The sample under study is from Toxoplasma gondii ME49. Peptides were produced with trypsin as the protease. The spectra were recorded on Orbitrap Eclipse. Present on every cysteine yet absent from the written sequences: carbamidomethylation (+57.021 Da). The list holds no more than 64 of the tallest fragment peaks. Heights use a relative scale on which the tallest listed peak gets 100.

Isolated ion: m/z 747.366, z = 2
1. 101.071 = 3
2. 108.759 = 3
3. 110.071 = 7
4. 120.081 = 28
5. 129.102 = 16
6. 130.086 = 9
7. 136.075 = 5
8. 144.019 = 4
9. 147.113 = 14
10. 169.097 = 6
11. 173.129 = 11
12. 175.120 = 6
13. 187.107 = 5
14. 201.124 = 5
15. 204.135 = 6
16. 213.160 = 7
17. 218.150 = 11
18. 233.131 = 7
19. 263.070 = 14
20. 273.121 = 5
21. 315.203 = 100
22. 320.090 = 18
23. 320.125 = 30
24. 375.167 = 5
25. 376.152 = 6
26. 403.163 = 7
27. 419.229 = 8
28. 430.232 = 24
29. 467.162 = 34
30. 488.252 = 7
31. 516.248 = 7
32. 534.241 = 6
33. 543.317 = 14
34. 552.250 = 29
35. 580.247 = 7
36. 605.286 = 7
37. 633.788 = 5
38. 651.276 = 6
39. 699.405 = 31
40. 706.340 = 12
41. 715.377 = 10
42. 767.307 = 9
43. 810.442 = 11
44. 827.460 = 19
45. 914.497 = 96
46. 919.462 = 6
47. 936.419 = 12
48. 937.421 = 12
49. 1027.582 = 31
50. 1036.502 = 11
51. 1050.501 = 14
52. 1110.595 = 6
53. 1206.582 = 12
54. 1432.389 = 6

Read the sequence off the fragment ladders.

Precursor: m/z 747.366; charge: 2+; neutral mass: 1492.717 Da.

Start at 19.018 (water plus a proton) and follow the y series from the C-terminus:
y1 147.113: +128.095 = K
y2 218.150: +71.037 = A
y3 315.203: +97.053 = P
y4 430.232: +115.029 = D
y5 543.317: +113.085 = L/I
y ion 699.405: +156.088 = tentatively R, or G + V, order unknown
y ion 827.460: +128.055 = Q
y ion 914.497: +87.037 = S
y ion 1027.582: +113.085 = L/I
From the final y ion to the whole peptide (MH+): 466.14 = an unread stretch

b ions: N-terminus first, starting mass one proton (1.007):
b ion 320.125: +319.118 = an unread stretch
b ion 467.162: +147.037 = M(+15.99)
b ion 580.247: +113.085 = L/I

The steps fix [319.118]M(ox)LSQ[156.088]LDPAK, where a mass stands for residues that they leave open. Read L as L or I.

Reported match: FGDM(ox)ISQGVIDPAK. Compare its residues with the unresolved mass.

- FGD: calculated 319.117, observed 319.118
- GV: calculated 156.090, observed 156.088
Peptide mass: 1492.723 Da (calculated).

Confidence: 99%
Peak assignments: 147.113 = y_1, 218.150 = y_2, 315.203 = y_3, 430.232 = y_4, 543.317 = y_5, 699.405 = y_7, 827.460 = y_8, 914.497 = y_9, 1027.582 = y_10, 320.125 = b_3, 467.162 = b_4, 580.247 = b_5, 129.102 = y_1-18, 130.086 = y_1-17, 201.124 = y_2-17, 810.442 = y_8-17, 403.163 = b_4-64, 516.248 = b_5-64, 552.250 = a_5, 715.377 = p-64^2, 169.097 = internal PA, 213.160 = internal VI, 263.070 = internal DM(ox), 273.121 = internal SQG, 320.090 = internal GDM(ox), 376.152 = internal DM(ox)I, 101.071 = immonium Q, 120.081 = immonium F